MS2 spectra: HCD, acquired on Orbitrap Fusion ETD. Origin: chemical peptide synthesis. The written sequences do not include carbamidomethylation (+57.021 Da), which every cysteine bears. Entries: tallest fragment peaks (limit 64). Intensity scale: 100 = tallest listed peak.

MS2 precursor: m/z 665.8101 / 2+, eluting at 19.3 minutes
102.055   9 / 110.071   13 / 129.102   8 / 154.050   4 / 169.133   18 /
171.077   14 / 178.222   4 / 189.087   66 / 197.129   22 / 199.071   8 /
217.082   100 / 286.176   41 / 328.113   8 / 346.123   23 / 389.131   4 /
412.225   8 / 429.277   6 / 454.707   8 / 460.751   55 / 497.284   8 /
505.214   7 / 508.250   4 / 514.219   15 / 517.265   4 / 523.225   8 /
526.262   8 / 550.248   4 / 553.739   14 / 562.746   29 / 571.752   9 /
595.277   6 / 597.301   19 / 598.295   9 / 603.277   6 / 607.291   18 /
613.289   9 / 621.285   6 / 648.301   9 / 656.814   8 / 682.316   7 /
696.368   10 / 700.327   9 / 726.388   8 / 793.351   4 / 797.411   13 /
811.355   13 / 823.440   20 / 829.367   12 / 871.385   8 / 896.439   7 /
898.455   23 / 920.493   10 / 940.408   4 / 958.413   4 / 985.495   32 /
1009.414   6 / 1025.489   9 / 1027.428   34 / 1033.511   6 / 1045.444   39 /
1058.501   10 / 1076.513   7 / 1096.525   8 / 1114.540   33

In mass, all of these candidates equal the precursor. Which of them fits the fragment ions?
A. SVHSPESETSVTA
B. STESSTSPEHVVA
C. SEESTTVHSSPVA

Choice C, SEESTTVHSSPVA. In terms of matched b and y ions, the counts are 3 for A, 3 for B and 15 for C.

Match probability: 99%
What each peak is:
102.06  immonium E
110.07  immonium H
169.13  PV-CO internal
189.09  a2
197.13  PV internal
199.07  b2-H2O
217.08  b2
286.18  y3
328.11  b3-H2O
346.12  b3
514.22  b10-H2O++
523.23  b10++
562.75  b11-H2O++
571.75  b11++
597.30  y6
598.30  y6 iso1
613.29  y12-H2O++
621.29  b12++
696.37  y7
797.41  y8
871.39  b8
898.46  y9
940.41  b9-H2O
958.41  b9
985.50  y10
1027.43  b10-H2O
1045.44  b10
1096.53  y11-H2O
1114.54  y11